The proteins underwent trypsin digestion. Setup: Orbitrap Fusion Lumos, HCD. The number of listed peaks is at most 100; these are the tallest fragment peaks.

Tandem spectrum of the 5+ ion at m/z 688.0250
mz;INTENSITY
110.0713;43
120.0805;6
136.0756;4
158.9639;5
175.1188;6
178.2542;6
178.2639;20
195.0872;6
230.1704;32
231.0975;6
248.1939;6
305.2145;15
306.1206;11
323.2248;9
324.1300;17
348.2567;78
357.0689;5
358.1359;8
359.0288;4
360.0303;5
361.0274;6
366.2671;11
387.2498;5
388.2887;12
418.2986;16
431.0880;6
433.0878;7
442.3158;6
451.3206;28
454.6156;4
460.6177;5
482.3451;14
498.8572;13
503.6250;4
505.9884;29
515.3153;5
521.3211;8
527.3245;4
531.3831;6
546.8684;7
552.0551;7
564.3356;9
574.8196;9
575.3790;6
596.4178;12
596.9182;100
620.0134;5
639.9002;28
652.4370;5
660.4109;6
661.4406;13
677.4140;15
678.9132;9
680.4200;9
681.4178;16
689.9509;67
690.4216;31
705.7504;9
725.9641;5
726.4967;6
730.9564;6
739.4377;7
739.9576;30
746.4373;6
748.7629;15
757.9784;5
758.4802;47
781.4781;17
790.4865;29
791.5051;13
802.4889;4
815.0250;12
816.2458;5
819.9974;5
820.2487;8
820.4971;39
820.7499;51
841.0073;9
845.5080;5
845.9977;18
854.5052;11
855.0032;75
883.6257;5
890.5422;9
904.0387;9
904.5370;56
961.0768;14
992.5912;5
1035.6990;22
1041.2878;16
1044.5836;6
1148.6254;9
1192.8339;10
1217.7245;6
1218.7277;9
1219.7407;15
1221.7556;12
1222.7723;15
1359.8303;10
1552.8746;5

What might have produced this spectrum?
(tmtpro)-LIK(tmtpro)EGETVTEVIHGEPVIK(tmtpro)K(tmtpro)
Estimated confidence: firm

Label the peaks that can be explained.
- 451.32: y1
- 883.63: y2
- 442.32: y2²⁺
- 498.86: y3²⁺
- 1192.83: y5
- 596.92: y5²⁺
- 661.44: y6²⁺
- 689.95: y7²⁺
- 758.48: y8²⁺
- 505.99: y8³⁺
- 815.03: y9²⁺
- 418.30: b1
- 531.38: b2
- 482.35: b3²⁺
- 546.87: b4²⁺
- 575.38: b5²⁺
- 639.90: b6²⁺
- 690.42: b7²⁺
- 739.96: b8²⁺
- 790.49: b9²⁺
- 855.00: b10²⁺
- 904.54: b11²⁺
- 961.08: b12²⁺
- 705.75: b14³⁺
- 748.76: b15³⁺
- 652.44: y6-H2O²⁺
- 681.42: b7-H2O²⁺
- 730.96: b8-H2O²⁺
- 781.48: b9-H2O²⁺
- 846.00: b10-H2O²⁺
- 195.09: internal HG
- 231.10: internal ET
- 306.12: internal HGE-H2O
- 324.13: internal HGE
- 110.07: immonium H
- 305.21: tag ion